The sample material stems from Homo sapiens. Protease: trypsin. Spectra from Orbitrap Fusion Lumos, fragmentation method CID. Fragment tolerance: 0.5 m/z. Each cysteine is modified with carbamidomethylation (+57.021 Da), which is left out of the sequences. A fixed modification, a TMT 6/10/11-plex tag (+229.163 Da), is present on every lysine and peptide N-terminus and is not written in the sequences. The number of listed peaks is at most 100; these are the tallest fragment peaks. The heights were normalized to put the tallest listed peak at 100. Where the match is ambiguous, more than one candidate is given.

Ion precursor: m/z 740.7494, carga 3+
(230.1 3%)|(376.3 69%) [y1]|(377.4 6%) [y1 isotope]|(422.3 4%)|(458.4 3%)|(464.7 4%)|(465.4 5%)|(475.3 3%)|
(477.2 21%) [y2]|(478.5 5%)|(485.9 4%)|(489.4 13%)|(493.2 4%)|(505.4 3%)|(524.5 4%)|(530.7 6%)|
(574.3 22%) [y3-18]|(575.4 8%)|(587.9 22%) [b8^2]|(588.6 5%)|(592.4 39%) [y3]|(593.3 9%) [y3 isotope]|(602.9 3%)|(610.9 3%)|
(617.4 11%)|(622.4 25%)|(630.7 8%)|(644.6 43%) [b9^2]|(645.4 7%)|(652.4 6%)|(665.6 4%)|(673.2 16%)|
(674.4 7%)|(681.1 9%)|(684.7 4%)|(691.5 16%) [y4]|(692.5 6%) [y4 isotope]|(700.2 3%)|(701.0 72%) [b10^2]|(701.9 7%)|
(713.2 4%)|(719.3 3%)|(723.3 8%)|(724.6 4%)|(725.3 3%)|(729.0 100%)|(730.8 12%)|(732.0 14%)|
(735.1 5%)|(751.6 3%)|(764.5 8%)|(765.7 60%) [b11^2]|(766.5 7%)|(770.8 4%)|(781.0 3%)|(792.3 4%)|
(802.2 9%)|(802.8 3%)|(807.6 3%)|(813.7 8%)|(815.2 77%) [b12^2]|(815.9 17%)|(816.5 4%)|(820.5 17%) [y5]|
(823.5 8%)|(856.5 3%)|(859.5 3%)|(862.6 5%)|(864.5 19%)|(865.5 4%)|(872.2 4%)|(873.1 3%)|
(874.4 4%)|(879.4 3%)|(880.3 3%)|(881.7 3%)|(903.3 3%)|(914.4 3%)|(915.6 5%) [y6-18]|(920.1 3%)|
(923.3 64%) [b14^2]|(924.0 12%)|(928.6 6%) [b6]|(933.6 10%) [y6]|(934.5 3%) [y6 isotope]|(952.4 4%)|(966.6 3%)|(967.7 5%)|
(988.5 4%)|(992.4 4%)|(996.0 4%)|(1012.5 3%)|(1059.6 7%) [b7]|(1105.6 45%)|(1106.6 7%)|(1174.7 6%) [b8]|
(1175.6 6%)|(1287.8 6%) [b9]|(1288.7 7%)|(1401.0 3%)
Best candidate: NIMINLMDILEVDTK (0.99)
PTMs: only the fixed ones | Molecular formula: C92[13C]8H172N20[15N]2O29S2 | Mass error: -2.1 ppm | Backbone bonds with an ion: 9 of 14 | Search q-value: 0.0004 | Protein's organism: Homo sapiens | Observed mass: 2219.226 Da | Residues whose order the peaks leave open: N1-L6